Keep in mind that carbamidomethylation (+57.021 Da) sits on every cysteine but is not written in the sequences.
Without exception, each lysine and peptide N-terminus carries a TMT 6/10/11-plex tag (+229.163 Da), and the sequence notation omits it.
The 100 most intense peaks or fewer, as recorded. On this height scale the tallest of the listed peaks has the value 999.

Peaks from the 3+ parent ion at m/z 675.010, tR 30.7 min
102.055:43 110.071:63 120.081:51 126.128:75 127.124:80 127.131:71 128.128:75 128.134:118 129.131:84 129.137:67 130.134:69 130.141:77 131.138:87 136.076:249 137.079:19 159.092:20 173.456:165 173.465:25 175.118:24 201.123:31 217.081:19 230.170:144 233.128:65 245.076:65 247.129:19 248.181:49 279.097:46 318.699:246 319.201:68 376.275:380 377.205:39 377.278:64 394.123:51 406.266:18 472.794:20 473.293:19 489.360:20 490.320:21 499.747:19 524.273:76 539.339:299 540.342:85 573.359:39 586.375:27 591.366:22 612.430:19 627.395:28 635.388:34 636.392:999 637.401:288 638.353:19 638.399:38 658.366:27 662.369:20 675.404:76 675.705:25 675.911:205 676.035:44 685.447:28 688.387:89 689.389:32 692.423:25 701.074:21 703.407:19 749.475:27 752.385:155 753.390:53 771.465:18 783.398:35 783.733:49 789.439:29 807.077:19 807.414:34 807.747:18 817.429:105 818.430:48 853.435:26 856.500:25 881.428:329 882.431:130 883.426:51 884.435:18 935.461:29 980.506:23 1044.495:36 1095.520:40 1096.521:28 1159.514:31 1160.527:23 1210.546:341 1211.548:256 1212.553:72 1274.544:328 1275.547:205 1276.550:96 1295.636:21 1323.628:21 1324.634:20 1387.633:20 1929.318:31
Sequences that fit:
#1 M[Oxidation]FLDEYDDIPYK (prob. 0.99)
Modifications: oxidation on M1 | Intensity explained: 77% | Cleavages seen: 10 of 11 | From protein: Dynein axonemal heavy chain 1 (DNAH1, Q9P2D7) | Species: Homo sapiens | Measured neutral mass: 2022.008 Da | Residues whose order the peaks leave open: L3-D4
Peak identities: 376.28 y1, 539.34 y2, 636.39 y3, 318.70 y3++, 749.48 y4, 377.21 b1, 524.27 b2, 752.39 b4, 881.43 b5, 1044.50 b6, 1159.51 b7, 1274.54 b8, 1387.63 b9, 573.36 b3-CH4SO, 688.39 b4-CH4SO, 817.43 b5-CH4SO, 1095.52 b7-CH4SO, 1210.55 b8-CH4SO, 1323.63 b9-CH4SO, 853.44 a5, 217.08 internal DE-CO, 245.08 internal DE, 279.10 internal YD, 394.12 internal YDD, 102.06 immonium E, 120.08 immonium F, 136.08 immonium Y, 230.17 cleaved tag, 126.13 reporter, 127.12 reporter, 127.13 reporter, 128.13 reporter, 128.13 reporter, 129.13 reporter, 129.14 reporter, 130.13 reporter, 130.14 reporter, 131.14 reporter, 137.08 immonium Y 13C, 319.20 y3++ 13C, 377.28 y1 13C, 540.34 y2 13C, 689.39 b4-CH4SO 13C, 753.39 b4 13C, 818.43 b5-CH4SO 13C, 882.43 b5 13C, 883.43 b5 13C2, 884.44 b5 13C3, 1096.52 b7-CH4SO 13C, 1160.53 b7 13C, 1211.55 b8-CH4SO 13C, 1212.55 b8-CH4SO 13C2, 1275.55 b8 13C, 1276.55 b8 13C2, 1324.63 b9-CH4SO 13C

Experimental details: Taxonomy: Homo sapiens. The sample: material: sperm from semen; clinical group: normal. The proteins underwent trypsin digestion. Precursors were fragmented using HCD; instrument: Orbitrap Fusion.